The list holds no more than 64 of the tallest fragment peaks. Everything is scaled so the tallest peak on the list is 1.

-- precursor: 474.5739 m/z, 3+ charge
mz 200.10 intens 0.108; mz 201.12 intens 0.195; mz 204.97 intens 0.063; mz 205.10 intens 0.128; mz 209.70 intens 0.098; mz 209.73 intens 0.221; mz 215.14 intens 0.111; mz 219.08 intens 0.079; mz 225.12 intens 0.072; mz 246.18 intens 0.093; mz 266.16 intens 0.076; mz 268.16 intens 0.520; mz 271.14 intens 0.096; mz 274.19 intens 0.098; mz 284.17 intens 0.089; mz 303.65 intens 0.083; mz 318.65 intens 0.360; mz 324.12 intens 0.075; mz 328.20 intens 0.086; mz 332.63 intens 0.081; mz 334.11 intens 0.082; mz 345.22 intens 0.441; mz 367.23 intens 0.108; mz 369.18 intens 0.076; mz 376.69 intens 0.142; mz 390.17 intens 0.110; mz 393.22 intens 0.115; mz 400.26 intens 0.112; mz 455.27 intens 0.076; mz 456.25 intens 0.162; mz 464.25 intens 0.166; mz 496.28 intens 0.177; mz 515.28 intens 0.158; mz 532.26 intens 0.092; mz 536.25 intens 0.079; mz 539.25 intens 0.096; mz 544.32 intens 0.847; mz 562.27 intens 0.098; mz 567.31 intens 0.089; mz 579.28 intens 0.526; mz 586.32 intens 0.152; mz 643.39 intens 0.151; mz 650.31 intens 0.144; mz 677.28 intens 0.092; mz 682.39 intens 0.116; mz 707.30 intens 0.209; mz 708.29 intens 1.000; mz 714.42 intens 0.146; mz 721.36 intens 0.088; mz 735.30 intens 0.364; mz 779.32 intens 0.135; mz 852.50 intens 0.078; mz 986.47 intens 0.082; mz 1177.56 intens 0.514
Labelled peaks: b2 = 201.12; internal AQA = 271.14; y2 = 274.19; y3-NH3 = 328.20; y3 = 345.22; y4-H2O = 455.27; y4-NH3 = 456.25; y10^2 = 532.26; y5 = 544.32; y6 = 643.39; b7 = 708.29; y7 = 714.42; b8 = 779.32
Match: SLGTPVDAVAQAVR, carrying a calcium ion in place of two protons (+37.947 Da) at an undetermined site (prob. 90%)

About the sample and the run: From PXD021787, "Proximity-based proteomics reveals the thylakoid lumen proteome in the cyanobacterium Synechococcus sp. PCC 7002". Organisms in this study: Synechococcus sp. and Picosynechococcus sp. PCC 7002. APEX2 proximity labelling was used to map the thylakoid lumen proteome of the cyanobacterium Synechococcus sp. PCC 7002. Biotinylated proteins from cells expressing lumen-targeted PsbU-APEX2 were compared with those from cells expressing cytoplasmic GFP-APEX2 (two independent samples each) by label-free proteomics. Experimental condition: strain: PCC 7002; material: cells; medium: A+ medium, 37 °C, continuous light; treatment: biotin-phenol 2.5 mM 30 min then H2O2 10 mM 1 min (APEX2 labelling); extract: streptavidin enrichment of biotinylated proteins, on-bead trypsin digest. Digested with trypsin. Tandem mass spectra were obtained on Q Exactive HF-X. These are deconvoluted peaks, so an ion of higher charge, the precursor included, can appear at its 1+ m/z.